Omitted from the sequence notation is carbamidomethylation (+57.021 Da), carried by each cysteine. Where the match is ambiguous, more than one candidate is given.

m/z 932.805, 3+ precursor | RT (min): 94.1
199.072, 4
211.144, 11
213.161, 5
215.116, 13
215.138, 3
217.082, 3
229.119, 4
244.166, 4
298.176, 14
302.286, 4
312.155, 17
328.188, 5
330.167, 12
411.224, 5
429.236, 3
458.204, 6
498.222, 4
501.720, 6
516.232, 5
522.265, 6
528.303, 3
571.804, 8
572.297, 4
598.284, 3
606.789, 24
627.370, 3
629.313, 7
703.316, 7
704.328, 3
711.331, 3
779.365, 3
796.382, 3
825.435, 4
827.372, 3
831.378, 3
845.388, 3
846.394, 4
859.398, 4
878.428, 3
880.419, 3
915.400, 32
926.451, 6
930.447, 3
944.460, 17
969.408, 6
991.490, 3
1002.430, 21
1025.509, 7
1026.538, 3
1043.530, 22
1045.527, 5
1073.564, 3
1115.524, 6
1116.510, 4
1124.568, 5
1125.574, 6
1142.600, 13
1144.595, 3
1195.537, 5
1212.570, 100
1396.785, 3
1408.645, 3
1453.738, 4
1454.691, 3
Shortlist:
1) LADSELSEVVVLDTIPLSPDCANNPK - 0.90
Mods: only the fixed ones
Molecular formula: C120H198N30O44S
Monoisotopic mass: 2795.3899 Da
Share of listed intensity explained: 74%
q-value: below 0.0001
Source protein: ribose-phosphate diphosphokinase (Esi_0252_0005, D7FTL1)
Residues: 408-433
Stretches of unproven order: L1-E5, S7-E8, L12-I15, P19-D20, C21-N24, P25-K26
Explained peaks:
199.072, 4 (internal-SE-H2O)
211.144, 11 (internal-IP)
213.161, 5 (internal-VL)
215.116, 13 (n/a)
215.138, 3 (internal-TI)
217.082, 3 (internal-SE)
229.119, 4 (internal-EV)
244.166, 4 (y2)
298.176, 14 (internal-PLS)
302.286, 4 (n/a)
312.155, 17 (internal-SEL-H2O)
328.188, 5 (internal-EVV)
330.167, 12 (internal-SEL)
411.224, 5 (n/a)
429.236, 3 (internal-LSEV)
458.204, 6 (y8^2)
498.222, 4 (b5-H2O)
501.720, 6 (y9^2)
516.232, 5 (b5)
522.265, 6 (n/a)
528.303, 3 (n/a)
571.804, 8 (n/a)
572.297, 4 (n/a)
598.284, 3 (n/a)
606.789, 24 (y11^2)
627.370, 3 (n/a)
629.313, 7 (b6)
703.316, 7 (y6)
704.328, 3 (n/a)
711.331, 3 (n/a)
779.365, 3 (n/a)
796.382, 3 (n/a)
825.435, 4 (n/a)
827.372, 3 (b8-H2O)
831.378, 3 (n/a)
845.388, 3 (b8)
846.394, 4 (n/a)
859.398, 4 (n/a)
878.428, 3 (n/a)
880.419, 3 (n/a)
915.400, 32 (y8)
926.451, 6 (b9-H2O)
930.447, 3 (n/a)
944.460, 17 (b9)
969.408, 6 (n/a)
991.490, 3 (n/a)
1002.430, 21 (y9)
1025.509, 7 (b10-H2O)
1026.538, 3 (n/a)
1043.530, 22 (b10)
1045.527, 5 (n/a)
1073.564, 3 (n/a)
1115.524, 6 (y10)
1116.510, 4 (n/a)
1124.568, 5 (n/a)
1125.574, 6 (n/a)
1142.600, 13 (b11)
1144.595, 3 (n/a)
1195.537, 5 (y11-NH3)
1212.570, 100 (y11)
1396.785, 3 (n/a)
1408.645, 3 (n/a)
1453.738, 4 (b14-H2O)
1454.691, 3 (n/a)

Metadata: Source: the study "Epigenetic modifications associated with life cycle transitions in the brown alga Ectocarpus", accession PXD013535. The sample was taken from Ectocarpus siliculosus. Conditions of this sample: strain: Ec32; material: histones from isolated nuclei; extract: acid-extracted histones, SDS-PAGE gel band, protease digest. For digestion, trypsin was used. Mass spectrometer Q Exactive HF-X, fragmentation HCD.